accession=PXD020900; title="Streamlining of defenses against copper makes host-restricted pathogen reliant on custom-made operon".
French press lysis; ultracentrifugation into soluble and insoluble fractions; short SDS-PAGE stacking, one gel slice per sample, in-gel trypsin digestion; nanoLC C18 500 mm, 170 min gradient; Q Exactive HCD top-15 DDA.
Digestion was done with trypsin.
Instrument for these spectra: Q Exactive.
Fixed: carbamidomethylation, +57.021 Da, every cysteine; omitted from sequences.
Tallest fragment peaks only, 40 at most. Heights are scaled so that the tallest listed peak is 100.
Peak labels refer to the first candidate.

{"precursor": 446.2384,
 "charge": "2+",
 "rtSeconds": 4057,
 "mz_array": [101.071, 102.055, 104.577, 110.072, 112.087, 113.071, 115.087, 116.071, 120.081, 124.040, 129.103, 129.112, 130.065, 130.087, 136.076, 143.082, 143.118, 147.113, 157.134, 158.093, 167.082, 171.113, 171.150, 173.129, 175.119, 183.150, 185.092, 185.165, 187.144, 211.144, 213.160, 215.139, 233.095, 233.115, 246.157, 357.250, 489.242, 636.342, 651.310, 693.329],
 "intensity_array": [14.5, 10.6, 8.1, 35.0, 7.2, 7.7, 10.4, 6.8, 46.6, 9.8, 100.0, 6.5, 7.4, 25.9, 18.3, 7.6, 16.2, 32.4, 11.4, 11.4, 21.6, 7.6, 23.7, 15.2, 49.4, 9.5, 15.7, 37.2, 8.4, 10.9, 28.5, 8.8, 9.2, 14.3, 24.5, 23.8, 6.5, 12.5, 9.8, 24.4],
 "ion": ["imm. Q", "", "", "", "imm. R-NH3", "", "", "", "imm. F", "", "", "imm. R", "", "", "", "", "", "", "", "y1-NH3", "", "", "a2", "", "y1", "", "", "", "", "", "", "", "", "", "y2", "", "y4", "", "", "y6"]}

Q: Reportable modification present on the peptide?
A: None to report.

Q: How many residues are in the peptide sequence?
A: Residues: 8.

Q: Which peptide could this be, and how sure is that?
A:
- VVGFQDAR, 0.99

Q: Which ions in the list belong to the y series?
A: y1, y2, y4 and y6.

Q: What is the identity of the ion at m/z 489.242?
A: mz=489.242; ion=y4; description=the last 4 residues (QDAR), charge 1+